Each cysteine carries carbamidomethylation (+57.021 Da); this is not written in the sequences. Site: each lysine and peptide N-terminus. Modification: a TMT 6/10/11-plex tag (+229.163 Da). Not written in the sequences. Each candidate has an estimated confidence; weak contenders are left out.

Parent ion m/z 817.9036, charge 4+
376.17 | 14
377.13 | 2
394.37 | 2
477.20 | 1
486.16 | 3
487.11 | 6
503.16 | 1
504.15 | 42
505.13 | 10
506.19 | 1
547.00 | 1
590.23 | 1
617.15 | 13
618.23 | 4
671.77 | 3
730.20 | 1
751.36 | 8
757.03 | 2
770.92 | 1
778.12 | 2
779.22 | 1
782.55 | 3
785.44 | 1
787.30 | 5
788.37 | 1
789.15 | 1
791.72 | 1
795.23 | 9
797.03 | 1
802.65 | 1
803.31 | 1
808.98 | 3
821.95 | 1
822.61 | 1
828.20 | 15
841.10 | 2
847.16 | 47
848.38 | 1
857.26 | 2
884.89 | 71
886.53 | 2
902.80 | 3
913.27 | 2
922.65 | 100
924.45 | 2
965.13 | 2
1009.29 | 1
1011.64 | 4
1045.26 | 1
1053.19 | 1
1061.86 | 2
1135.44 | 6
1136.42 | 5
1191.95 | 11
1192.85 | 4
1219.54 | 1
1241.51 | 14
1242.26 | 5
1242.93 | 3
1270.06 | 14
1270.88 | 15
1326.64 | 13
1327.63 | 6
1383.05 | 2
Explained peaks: 376.17 y1+, 504.15 y2+, 617.15 y3+, 787.30 y5+, 886.53 y6+, 847.16 y20+++, 902.80 b13++, 1011.64 b15++, 1135.44 b17++, 1191.95 b18++, 1241.51 b19++, 1326.64 b21++, 486.16 y2-H2O+, 487.11 y2-NH3+, 1270.06 b20++ or y20++, 377.13 y1+ isotope, 505.13 y2+ isotope, 618.23 y3+ isotope, 788.37 y5+ isotope
Assignment: LEEEDEDEEDGERGCTFLVGLIQK, 0.99
Mods: only the fixed ones | Share of listed intensity explained: 42% | Observed mass: 3267.585 Da | Stretches of unproven order: L1-E4, D5-R13, G14-C15, T16-F17, G20-L21

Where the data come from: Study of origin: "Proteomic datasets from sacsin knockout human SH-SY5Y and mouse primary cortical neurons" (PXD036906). The sample under study is from Mus musculus. The proteins were cleaved with trypsin. How were the ions fragmented? By CID. Fragment masses are of low resolution, good to about 0.5 m/z.